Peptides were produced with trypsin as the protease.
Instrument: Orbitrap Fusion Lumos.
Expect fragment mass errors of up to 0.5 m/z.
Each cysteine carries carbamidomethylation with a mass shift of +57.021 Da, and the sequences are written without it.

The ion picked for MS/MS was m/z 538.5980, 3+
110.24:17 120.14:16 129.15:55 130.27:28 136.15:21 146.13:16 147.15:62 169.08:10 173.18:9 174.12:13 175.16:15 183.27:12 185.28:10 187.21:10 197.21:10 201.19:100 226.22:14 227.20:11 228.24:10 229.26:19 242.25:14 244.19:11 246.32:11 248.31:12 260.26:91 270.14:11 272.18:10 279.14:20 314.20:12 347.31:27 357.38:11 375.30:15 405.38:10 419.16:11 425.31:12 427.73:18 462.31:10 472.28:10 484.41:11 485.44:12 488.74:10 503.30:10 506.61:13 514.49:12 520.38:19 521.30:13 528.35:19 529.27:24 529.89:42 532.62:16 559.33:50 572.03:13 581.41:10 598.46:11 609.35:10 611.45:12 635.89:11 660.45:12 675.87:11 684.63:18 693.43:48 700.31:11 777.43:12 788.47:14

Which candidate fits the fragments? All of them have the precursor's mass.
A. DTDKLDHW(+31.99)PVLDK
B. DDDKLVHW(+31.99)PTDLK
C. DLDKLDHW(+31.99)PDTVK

Pick C, DLDKLDHW(+31.99)PDTVK.

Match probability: 90%
Interpreted peaks: {"y1": 147.15, "y2": 246.32, "y3": 347.31, "y4": 462.31, "y5": 559.33, "y6": 777.43, "y9^2": 572.03, "y10^2": 635.89, "y11^2": 693.43, "b2": 229.26, "b4": 472.28, "b6": 700.31, "b7^2": 419.16, "b8^2": 528.35, "y1-H2O": 129.15, "a2": 201.19, "imm H": 110.24}